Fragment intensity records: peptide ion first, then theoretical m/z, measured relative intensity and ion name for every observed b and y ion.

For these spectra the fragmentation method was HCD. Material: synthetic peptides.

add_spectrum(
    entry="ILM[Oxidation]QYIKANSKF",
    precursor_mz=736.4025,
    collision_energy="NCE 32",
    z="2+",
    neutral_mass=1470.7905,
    peaks={623.3184: (100, "y10(2+)"), 227.1754: (92, "b2"), 807.4723: (83, "y7"), 970.5356: (81, "y8"), 694.3882: (79, "y6"), 679.8605: (67, "y11(2+)"), 1098.5942: (57, "y9"), 294.1812: (51, "y2"), 374.2108: (46, "b3"), 566.2933: (41, "y5"), 665.3327: (35, "b5"), 1245.6296: (29, "y10"), 381.2133: (27, "y3"), 495.2562: (22, "y4"), 502.2694: (22, "b4"), 549.8007: (16, "y9(2+)"), 166.0863: (14, "y1"), 1091.5918: (13, "b9")}
)

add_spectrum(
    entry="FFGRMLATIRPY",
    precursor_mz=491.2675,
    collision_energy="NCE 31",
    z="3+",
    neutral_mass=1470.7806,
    peaks={649.3668: (100, "y5"), 720.4039: (77, "y6"), 548.3191: (61, "y4"), 435.2350: (36, "y3"), 182.0812: (34, "y1"), 508.2667: (30, "b4"), 639.3072: (30, "b5"), 279.1339: (29, "y2"), 752.3912: (23, "b6"), 560.8184: (18, "y9(2+)"), 823.4283: (18, "b7"), 254.6370: (9, "b4(2+)"), 325.1870: (9, "y5(2+)"), 833.4880: (7, "y7"), 964.5284: (5, "y8")}
)

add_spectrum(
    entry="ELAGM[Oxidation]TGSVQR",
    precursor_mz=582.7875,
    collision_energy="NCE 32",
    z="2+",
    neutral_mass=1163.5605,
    peaks={647.3471: (100, "y6"), 546.2994: (73, "y5"), 922.4411: (47, "y9"), 851.4040: (45, "y8"), 243.1339: (41, "b2"), 303.1775: (19, "y2"), 489.2780: (18, "y4"), 175.1190: (17, "y1"), 794.3825: (14, "y7"), 402.2459: (12, "y3"), 397.6949: (9, "y7(2+)"), 461.7242: (6, "y9(2+)"), 314.1711: (4, "b3"), 426.2056: (3, "y8(2+)"), 518.2662: (3, "y10(2+)"), 371.1925: (2, "b4")}
)

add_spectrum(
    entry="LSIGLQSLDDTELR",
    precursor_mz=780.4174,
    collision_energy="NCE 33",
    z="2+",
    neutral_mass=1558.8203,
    peaks={948.4633: (100, "y8"), 1246.6273: (58, "y11"), 201.1234: (56, "b2"), 1076.5219: (53, "y9"), 371.2289: (50, "b4"), 518.2933: (49, "y4"), 748.3472: (46, "y6"), 288.2030: (41, "y2"), 633.3203: (36, "y5"), 861.4312: (31, "y7"), 175.1190: (27, "y1"), 1189.6060: (17, "y10"), 417.2456: (8, "y3"), 484.3130: (7, "b5"), 1359.7114: (6, "y12"), 680.3594: (5, "y12(2+)"), 314.2074: (4, "b3"), 538.7646: (4, "y9(2+)"), 612.3715: (3, "b6"), 1446.7434: (2, "y13")}
)

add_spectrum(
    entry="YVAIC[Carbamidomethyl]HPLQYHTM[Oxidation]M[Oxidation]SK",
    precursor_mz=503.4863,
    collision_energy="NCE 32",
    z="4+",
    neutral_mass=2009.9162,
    peaks={634.2941: (100, "y10(2+)"), 583.6021: (97, "y14(3+)"), 782.8389: (45, "y12(2+)"), 263.1390: (41, "b2"), 522.2283: (41, "y12(3+)"), 702.8235: (34, "y11(2+)"), 559.9230: (21, "y13(3+)"), 629.2633: (21, "y5"), 616.6249: (17, "y15(3+)"), 766.3222: (17, "y6"), 1267.5809: (17, "y10"), 147.1128: (10, "y1"), 585.7678: (10, "y9(2+)"), 234.1448: (7, "y2"), 334.1761: (7, "b3"), 383.6648: (7, "y6(2+)"), 465.1964: (7, "y7(2+)"), 468.8848: (7, "y11(3+)"), 528.2156: (7, "y4"), 529.2257: (7, "y8(2+)"), 839.3809: (7, "y13(2+)"), 929.3856: (7, "y7"), 381.1802: (3, "y3"), 423.1985: (3, "y10(3+)"), 1057.4441: (3, "y8"), 1170.5282: (3, "y9")}
)

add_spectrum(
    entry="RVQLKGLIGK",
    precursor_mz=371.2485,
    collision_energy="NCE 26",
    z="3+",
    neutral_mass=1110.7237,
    peaks={487.3239: (100, "y5"), 497.3195: (81, "b4"), 204.1343: (43, "y2"), 384.2354: (41, "b3"), 317.2183: (31, "y3"), 615.4188: (24, "y6"), 147.1128: (23, "y1"), 398.2636: (20, "b7(2+)"), 625.4144: (18, "b5"), 341.7216: (15, "b6(2+)"), 682.4359: (13, "b6"), 795.5200: (12, "b7"), 256.1768: (11, "b2"), 454.8056: (9, "b8(2+)"), 430.3024: (8, "y4"), 308.2130: (7, "y6(2+)"), 192.6213: (6, "b3(2+)"), 483.3164: (6, "b9(2+)"), 728.5029: (4, "y7"), 313.2108: (3, "b5(2+)"), 364.7551: (3, "y7(2+)"), 244.1656: (2, "y5(2+)")}
)

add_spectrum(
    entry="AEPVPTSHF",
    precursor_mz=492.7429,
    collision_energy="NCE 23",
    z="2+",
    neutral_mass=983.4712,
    peaks={392.7030: (100, "y7(2+)"), 588.2776: (51, "y5"), 784.3988: (41, "y7"), 201.0870: (21, "b2"), 166.0863: (4, "y1"), 298.1397: (4, "b3"), 397.2082: (4, "b4"), 294.6425: (3, "y5(2+)"), 687.3461: (2, "y6")}
)

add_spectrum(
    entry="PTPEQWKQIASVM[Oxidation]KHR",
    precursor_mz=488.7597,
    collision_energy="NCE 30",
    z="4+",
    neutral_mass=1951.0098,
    peaks={585.3104: (100, "y14(3+)"), 199.1077: (35, "b2"), 175.1190: (20, "y1"), 618.9930: (15, "y15(3+)"), 312.1779: (13, "y2"), 587.3082: (11, "y4"), 440.2728: (9, "y3"), 479.2686: (8, "y8(2+)"), 543.2979: (8, "y9(2+)"), 607.3453: (8, "y10(2+)"), 773.4087: (8, "y6"), 700.3850: (6, "y11(2+)"), 764.4143: (6, "y12(2+)"), 844.4458: (6, "y7"), 387.2080: (5, "y6(2+)"), 422.7265: (5, "y7(2+)"), 828.9355: (4, "y13(2+)"), 294.1577: (3, "y4(2+)"), 552.9595: (3, "y13(3+)"), 686.3766: (3, "y5"), 156.5926: (2, "y2(2+)"), 343.6920: (2, "y5(2+)"), 498.2509: (2, "b8(2+)"), 547.6204: (2, "b14(3+)"), 633.8275: (2, "b11(2+)"), 683.3617: (2, "b12(2+)"), 739.3409: (2, "b6"), 957.5298: (2, "y8"), 405.2326: (1, "y10(3+)"), 509.9453: (1, "y12(3+)"), 1085.5884: (1, "y9")}
)

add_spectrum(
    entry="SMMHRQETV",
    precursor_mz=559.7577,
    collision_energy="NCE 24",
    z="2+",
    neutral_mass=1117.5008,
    peaks={501.2182: (100, "b8(2+)"), 450.7214: (64, "y7(2+)"), 900.4356: (41, "y7"), 769.3951: (38, "y6"), 632.3362: (24, "y5"), 219.0798: (21, "b2"), 385.2012: (20, "y6(2+)"), 219.1339: (13, "y2"), 516.2417: (12, "y8(2+)"), 487.1792: (11, "b4"), 643.2803: (7, "b5"), 771.3389: (6, "b6"), 386.1731: (4, "b6(2+)"), 348.1765: (2, "y3")}
)